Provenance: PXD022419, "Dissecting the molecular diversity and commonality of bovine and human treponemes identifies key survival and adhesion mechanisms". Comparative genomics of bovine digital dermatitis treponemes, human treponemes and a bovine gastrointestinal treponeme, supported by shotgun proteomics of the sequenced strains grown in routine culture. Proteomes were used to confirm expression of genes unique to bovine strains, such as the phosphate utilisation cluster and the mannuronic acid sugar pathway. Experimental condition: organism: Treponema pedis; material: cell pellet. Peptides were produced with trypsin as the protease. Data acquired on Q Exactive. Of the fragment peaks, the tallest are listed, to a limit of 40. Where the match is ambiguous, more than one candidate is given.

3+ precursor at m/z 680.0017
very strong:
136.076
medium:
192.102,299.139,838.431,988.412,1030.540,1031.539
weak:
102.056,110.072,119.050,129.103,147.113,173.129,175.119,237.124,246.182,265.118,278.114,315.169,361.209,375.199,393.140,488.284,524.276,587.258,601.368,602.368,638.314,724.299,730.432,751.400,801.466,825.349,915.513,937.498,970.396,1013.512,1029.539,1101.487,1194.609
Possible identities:
  YTGGAHGNTELVSINYDVK | 99%
Chemical formula: C89H136N24O31; Monoisotopic mass: 2036.9803 Da; Precursor mass error: +1.4 ppm; Matched intensity: 61%; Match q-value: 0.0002; From protein: Endo-1,4-beta-xylanase (TPE_0521, S5ZKA9); Residues: 119-137; Neutral mass: 2036.983 Da; Order taken from the database: Y1-T2, G3-H6, G7-E10
Fragment ions: 136.076 imm. Y, 838.431 y7, 988.412 b10, 237.124 a2, 638.314 y5, 393.140 internal NYD, 937.498 y8, 246.182 y2, 1101.487 b11, 970.396 b10-H2O, 147.113 y1, 110.072 imm. H, 361.209 y3, 751.400 y6, 315.169 internal SIN, 278.114 internal NY, 129.103 y1-H2O, 524.276 y4, 265.118 b2, 587.258 b6, 102.056 imm. E